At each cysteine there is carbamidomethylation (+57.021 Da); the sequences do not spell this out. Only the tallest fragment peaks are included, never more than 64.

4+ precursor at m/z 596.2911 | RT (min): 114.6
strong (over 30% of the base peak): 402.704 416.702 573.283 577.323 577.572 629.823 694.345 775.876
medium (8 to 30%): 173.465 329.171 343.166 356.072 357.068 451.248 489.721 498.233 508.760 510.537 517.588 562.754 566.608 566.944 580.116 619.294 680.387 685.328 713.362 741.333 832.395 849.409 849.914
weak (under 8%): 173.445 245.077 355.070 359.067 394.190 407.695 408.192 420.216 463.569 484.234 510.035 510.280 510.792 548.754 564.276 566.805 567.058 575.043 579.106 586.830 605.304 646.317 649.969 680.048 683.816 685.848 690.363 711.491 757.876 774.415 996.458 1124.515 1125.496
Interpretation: DEARNVFYELEDVRDIQDR
Estimated probability: 99%
Modified residues: none; Formula: C101H156N30O37; Calculated mass: 2381.1248 Da; Precursor mass error: +4.4 ppm; From protein: SRC kinase signaling inhibitor 1 (Srcin1, Q9QWI6); Residues: 302-320
What each peak is:
775.88  y12^2
694.35  y11^2
573.28  y9^2
629.82  y10^2
416.70  b7^2
849.91  y13^2 M+1
517.59  y12^3
562.75  b9^2
685.33  b6
849.41  y13^2
498.23  b8^2
451.25  y7^2
713.36  y17^3
832.40  b7
619.29  b10^2
343.17  b6^2
566.94  y13^3 M+1
566.61  y13^3
741.33  b12^2
508.76  y8^2
489.72  b8-NH3^2
683.82  b11^2
408.19  b7-NH3^2
407.70  b7-H2O^2
245.08  b2
420.22  y10^3
646.32  y5
1124.52  b9
564.28  y9-H2O^2

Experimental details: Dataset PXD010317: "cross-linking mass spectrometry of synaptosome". The sample analysed here came from Mus musculus. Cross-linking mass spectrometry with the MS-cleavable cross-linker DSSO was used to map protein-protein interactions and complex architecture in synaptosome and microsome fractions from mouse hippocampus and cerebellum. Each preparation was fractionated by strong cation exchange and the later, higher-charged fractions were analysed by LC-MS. Conditions of this sample: run type: fraction series; strain: C57BL/6; material: cerebellum; extract: synaptosome fraction; treatment: DSSO cross-linking; fraction: SCX fraction 17. Proteins were digested with trypsin. These are CID spectra acquired on LTQ Orbitrap Elite.